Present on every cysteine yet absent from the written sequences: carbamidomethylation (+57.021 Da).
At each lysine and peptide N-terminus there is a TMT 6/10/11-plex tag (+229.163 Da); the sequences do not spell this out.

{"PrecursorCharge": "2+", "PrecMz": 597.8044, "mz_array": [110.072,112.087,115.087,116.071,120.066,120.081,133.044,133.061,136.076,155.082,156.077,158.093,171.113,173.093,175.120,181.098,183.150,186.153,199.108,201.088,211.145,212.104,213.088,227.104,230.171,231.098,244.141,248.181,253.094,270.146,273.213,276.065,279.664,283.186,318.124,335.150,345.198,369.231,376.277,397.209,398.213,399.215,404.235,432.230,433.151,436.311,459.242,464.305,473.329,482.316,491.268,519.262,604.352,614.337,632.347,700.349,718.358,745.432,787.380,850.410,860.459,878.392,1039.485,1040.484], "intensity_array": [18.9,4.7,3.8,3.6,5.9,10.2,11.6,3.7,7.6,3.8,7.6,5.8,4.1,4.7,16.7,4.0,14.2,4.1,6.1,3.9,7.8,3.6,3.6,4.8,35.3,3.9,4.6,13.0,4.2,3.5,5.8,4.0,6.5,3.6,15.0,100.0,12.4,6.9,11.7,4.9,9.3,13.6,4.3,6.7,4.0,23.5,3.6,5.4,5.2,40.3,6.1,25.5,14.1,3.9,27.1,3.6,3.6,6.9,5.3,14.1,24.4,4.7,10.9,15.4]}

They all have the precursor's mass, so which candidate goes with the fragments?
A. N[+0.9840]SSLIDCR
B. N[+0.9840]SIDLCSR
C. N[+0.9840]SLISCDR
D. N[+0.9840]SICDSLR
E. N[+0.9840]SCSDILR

Option: A; peptide: N[+0.9840]SSLIDCR. The b and y ions that match come to 9 for A, 4 for B, 5 for C, 4 for D and 4 for E.

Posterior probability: 0.99
Matched peaks:
m/z 112.087: imm R-NH3
m/z 133.044: imm C(cam)
m/z 158.093: y_1-NH3
m/z 175.120: y_1
m/z 230.171: tag ion
m/z 276.065: int DC
m/z 318.124: y_2-NH3
m/z 335.150: y_2
m/z 345.198: b_1
m/z 404.235: a_2
m/z 432.230: b_2
m/z 433.151: y_3-NH3
m/z 491.268: a_3
m/z 519.262: b_3
m/z 604.352: a_4
m/z 614.337: b_4-H2O
m/z 632.347: b_4
m/z 745.432: b_5
m/z 850.410: y_7
m/z 860.459: b_6